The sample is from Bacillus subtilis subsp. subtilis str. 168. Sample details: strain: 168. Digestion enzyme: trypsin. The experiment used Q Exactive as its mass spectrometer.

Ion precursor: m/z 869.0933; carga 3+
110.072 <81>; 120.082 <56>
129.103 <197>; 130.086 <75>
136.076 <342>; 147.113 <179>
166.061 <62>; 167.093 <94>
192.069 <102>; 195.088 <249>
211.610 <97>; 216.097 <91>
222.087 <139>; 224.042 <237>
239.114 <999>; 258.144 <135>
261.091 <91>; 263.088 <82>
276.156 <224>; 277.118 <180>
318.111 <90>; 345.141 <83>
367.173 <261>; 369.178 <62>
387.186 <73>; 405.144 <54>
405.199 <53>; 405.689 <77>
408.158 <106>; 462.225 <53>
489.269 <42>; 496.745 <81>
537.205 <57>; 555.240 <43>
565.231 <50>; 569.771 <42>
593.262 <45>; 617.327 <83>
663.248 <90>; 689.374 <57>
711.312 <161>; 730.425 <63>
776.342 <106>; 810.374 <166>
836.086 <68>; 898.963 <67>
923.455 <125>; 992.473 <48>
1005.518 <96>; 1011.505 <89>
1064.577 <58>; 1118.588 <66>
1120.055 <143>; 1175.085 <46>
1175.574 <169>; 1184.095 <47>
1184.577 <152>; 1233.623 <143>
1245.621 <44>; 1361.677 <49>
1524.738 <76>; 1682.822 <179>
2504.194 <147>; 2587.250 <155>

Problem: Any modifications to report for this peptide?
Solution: Nope.

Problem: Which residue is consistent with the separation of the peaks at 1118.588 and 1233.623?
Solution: Spacing 115.035 -> aspartate (D), residue mass 115.027.

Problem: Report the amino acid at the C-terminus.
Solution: Residue: lysine (K).

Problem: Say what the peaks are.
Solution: 147.113 is y1 | 276.156 is y2 | 405.199 is y3 | 1005.518 is y8 | 1118.588 is y9 | 1233.623 is y10 | 1361.677 is y11 | 1524.738 is y12 | 1682.822 is y14 | 1120.055 is y19 2+ | 1184.095 is y20 2+ | 2504.194 is y21 | 239.114 is b2 | 367.173 is b3 | 711.312 is b6 | 810.374 is b7 | 405.689 is b7 2+ | 923.455 is b8 | 462.225 is b8 2+ | 129.103 is y1-H2O | 130.086 is y1-NH3 | 258.144 is y2-H2O | 387.186 is y3-H2O | 1175.085 is y20-H2O 2+ | 1175.574 is y20-NH3 2+ | 565.231 is b5-NH3 | 992.473 is b9-H2O | 496.745 is b9-H2O 2+ | 216.097 is internal QS | 345.141 is internal SQE | 110.072 is imm(H) | 136.076 is imm(Y)

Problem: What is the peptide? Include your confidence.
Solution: THQSQEVISAYQDLTKEELEEK, near certain, 99%

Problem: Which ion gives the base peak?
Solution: The ion b2 accounts for m/z 239.114: the first 2 residues (TH), charge 1+.

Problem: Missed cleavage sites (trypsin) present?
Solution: The chain stayed uncut after K16, which makes 1.